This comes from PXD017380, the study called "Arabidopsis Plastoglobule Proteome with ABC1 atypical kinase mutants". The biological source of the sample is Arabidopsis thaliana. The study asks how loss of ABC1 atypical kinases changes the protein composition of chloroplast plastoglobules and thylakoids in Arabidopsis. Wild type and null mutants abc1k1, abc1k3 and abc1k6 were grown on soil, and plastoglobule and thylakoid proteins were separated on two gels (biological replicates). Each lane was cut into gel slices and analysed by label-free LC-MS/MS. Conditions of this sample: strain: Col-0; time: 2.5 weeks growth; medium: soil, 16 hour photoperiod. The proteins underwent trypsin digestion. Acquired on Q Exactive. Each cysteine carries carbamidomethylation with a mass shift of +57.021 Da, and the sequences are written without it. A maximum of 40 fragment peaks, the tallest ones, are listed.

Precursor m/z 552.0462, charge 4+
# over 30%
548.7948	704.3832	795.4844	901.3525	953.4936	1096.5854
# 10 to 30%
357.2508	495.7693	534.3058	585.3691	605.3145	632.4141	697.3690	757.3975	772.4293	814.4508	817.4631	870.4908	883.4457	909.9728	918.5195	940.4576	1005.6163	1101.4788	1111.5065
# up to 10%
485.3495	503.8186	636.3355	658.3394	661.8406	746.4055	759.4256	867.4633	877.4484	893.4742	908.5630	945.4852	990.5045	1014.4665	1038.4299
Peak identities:
- 357.25: y3
- 485.35: y4
- 632.41: y5
- 795.48: y6
- 908.56: y7
- 1005.62: y8
- 909.97: y15++
- 953.49: y16++
Candidates: {"VSISSNRPEDDPLYFKPIK": "90%"}
Mods: none
Calculated monoisotopic mass: 2204.1477 Da
Precursor error: +3.6 ppm
Bond coverage: 8 of 18
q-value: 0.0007
Precursor neutral mass: 2204.156 Da
Order not shown by the fragments: V1-I3, S5-D11, P17-K19